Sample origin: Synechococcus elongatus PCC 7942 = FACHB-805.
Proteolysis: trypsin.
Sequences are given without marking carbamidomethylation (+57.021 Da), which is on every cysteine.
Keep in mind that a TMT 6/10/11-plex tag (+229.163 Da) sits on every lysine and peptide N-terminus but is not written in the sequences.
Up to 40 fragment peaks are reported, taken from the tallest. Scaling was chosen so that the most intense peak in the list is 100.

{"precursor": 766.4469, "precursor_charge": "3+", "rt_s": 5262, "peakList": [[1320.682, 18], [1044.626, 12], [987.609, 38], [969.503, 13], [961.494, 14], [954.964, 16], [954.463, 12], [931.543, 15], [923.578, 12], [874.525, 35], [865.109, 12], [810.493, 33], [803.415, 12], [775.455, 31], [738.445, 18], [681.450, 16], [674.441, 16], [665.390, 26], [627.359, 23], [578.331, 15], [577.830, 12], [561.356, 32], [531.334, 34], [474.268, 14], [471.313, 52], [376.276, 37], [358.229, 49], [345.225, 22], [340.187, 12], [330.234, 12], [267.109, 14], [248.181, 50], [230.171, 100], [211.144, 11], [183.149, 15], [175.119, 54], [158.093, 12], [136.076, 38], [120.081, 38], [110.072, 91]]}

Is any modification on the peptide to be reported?
No reportable modification.

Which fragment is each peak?
230.17 is tag ion, 110.07 is H immonium, 120.08 is F immonium, 987.61 is b(7), 376.28 is y(1), 874.53 is b(6), 531.33 is b(3), 561.36 is y(3), 775.46 is b(5), 627.36 is b(9)^2+, 674.44 is y(4), 931.54 is y(6), 578.33 is y(8)-H2O^2+, 1044.63 is y(7)

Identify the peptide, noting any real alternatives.
STLPFVLHEIEQLGQK
Confidence: almost certain, 99%
Competing matches: none close

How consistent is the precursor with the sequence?
Calc. m/z 766.4472, error -0.3 ppm.

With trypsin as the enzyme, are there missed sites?
It has none.

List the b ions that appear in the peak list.
b3, b5, b6, b7 and b9.

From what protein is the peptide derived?
Glycolate oxidase subunit GlcD (Synpcc7942_0276, Q31RL1), residues 357 to 372 (other genes whose proteins hold it: 1).